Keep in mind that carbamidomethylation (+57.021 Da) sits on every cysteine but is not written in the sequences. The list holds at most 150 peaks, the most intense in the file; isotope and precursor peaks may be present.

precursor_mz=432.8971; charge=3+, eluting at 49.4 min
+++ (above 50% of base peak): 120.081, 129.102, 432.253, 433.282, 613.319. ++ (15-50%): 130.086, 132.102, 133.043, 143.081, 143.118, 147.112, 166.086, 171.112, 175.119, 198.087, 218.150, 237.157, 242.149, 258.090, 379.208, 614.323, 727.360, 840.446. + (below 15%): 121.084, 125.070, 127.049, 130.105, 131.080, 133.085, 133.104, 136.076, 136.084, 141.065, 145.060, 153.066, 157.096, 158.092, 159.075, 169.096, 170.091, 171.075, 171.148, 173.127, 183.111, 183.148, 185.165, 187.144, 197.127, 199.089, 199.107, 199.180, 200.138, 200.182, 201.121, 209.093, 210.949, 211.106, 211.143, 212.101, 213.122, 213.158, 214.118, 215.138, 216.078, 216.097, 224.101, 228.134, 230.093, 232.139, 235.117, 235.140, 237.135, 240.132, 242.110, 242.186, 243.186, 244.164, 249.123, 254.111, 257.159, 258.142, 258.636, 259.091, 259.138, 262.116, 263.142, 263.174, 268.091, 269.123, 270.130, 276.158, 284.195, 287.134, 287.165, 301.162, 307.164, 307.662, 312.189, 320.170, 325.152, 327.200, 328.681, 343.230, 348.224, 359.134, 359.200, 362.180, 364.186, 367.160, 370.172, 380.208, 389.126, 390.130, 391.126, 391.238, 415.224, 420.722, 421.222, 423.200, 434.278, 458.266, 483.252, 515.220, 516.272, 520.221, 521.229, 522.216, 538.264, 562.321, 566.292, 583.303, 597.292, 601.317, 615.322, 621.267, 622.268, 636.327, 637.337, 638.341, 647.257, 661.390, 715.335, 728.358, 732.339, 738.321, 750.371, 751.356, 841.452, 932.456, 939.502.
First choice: GSAAAVLNPHFGR
How sure: confident, 99%
Could also be: none
Monoisotopic mass: 1295.6735 Da
Error: -3.1 ppm
Explained intensity: 30%
Cleavages seen: 11 of 12
Precursor neutral mass: 1295.669 Da
Peptide ends: one end was not made by the enzyme
Residues whose order the peaks leave open: G1-S2
Fragment matches: 120.081 -> F immonium; 121.084 -> F immonium 13C; 127.049 -> b_2-H2O; 145.060 -> b_2; 158.092 -> y_1-NH3; 175.119 -> y_1; 198.087 -> b_3-H2O; 199.089 -> b_3-H2O 13C; 214.118 -> AAA internal; 216.097 -> b_3; 232.139 -> y_2; 242.149 -> AAV internal; 258.636 -> y_4++; 259.138 -> a_4; 269.123 -> b_4-H2O; 284.195 -> AVL internal; 287.134 -> b_4; 307.164 -> y_5++; 327.200 -> VLN internal; 362.180 -> y_3-NH3; 364.186 -> y_6++; 379.208 -> y_3; 420.722 -> y_7++; 421.222 -> y_7++ 13C; 516.272 -> y_4; 613.319 -> y_5; 614.323 -> y_5 13C; 615.322 -> y_5 13C2; 727.360 -> y_6; 728.358 -> y_6 13C; 840.446 -> y_7; 841.452 -> y_7 13C; 939.502 -> y_8

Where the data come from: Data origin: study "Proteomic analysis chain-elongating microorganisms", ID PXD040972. Experimental condition: organism: Clostridium kluyveri-dominated enrichment culture; material: cell pellet; medium: mineral medium. Protease used: trypsin. Fragmentation by HCD; spectra measured on Q Exactive.